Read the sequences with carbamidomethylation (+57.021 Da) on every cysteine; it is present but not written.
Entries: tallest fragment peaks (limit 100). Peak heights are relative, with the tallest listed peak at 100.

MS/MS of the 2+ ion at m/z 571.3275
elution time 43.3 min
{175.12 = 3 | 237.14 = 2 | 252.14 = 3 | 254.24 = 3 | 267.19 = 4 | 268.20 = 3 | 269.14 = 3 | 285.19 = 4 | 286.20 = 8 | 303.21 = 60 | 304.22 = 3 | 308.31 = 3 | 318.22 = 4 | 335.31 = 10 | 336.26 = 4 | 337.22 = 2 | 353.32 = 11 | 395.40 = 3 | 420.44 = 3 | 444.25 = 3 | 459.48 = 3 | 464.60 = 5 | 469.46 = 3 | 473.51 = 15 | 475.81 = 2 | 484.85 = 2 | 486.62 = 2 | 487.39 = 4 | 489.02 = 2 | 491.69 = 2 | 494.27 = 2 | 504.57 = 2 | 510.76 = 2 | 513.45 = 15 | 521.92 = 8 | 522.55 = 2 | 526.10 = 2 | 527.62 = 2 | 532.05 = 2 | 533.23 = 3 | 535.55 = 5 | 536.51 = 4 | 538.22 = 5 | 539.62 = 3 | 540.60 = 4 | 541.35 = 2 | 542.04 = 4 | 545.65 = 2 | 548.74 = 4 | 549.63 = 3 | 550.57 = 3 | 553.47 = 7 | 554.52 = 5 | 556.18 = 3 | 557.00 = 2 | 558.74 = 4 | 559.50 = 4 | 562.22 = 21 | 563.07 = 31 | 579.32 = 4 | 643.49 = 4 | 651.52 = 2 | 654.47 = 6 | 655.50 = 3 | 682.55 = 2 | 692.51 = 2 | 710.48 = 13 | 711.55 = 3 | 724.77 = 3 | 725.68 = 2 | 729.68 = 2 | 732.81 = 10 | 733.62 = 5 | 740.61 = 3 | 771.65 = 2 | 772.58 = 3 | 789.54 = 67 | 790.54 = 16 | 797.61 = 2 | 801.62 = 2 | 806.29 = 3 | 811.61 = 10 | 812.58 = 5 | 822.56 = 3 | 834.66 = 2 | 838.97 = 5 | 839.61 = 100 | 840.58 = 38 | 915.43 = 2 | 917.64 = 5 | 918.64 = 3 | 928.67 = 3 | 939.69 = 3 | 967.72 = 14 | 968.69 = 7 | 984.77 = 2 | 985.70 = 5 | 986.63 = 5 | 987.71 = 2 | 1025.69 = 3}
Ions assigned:
* 175.12 = y1+ +R
* 303.21 = y2+ +Q
* 579.32 = y4+ +FE
* 789.54 = y6+ +PI
* 473.51 = y7++ +R
* 353.32 = b3+ +VPR
* 710.48 = b6+ +PIF
* 839.61 = b7+ +E
* 967.72 = b8+ +Q
* 286.20 = y2-NH3+
* 335.31 = b3-H2O+
* 822.56 = b7-NH3+
* 811.61 = a7+
* 711.55 = b6+ 13C
* 790.54 = y6+ 13C
* 840.58 = b7+ 13C
* 968.69 = b8+ 13C
Proposed peptide: VPRPIFEQR, near certain, 99%
Modified residues: none
Molecular formula: C52H84N16O13
Monoisotopic mass: 1140.6404 Da
Share of listed intensity explained: 54%
From protein: Trigger factor (tig, A6QHK9)
Position in protein: 49-57
Neutral mass: 1140.640 Da
Order not shown by the fragments: V1-P2, P4-I5

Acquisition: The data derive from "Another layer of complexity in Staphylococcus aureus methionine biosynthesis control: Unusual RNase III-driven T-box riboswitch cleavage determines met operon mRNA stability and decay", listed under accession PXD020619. The sample comes from Staphylococcus aureus subsp. aureus str. Newman. Proteins were digested with trypsin. Spectra were acquired by CID fragmentation. Fragments were measured at unit resolution, so match them within 0.5 m/z.